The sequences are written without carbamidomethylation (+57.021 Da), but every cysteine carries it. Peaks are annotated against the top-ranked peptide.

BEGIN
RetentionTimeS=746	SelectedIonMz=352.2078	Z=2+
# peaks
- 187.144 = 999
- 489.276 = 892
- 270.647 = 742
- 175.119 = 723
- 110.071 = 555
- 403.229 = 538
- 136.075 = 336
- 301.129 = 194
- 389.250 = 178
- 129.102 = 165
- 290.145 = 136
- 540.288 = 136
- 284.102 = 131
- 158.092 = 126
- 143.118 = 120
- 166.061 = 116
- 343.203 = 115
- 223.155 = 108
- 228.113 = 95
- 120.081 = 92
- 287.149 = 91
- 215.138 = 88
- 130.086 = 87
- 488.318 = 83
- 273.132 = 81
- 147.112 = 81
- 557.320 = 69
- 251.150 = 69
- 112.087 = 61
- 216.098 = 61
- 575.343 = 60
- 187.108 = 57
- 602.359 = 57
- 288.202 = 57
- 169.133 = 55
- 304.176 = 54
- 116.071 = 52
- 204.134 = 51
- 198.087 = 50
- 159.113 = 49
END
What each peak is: 175.12 -> y1 +R, 489.28 -> y5, 602.36 -> y6 +L, 215.14 -> b2 +TL, 158.09 -> y1-17, 187.14 -> a2, 198.09 -> internal GAS-18, 216.10 -> internal GAS, 112.09 -> imm R-17
Top hit: TLGASVR
Estimated confidence: firm
Also possible: none close
Mods: none
Molecular formula: C29H54N10O10
Calculated mass: 702.4024 Da
Explained intensity: 39%
Cleavages seen: 3 of 6
Order not shown by the fragments: G3-V6

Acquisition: Digestion protease: trypsin. Peptides were fragmented with HCD and the spectra were recorded on Q Exactive.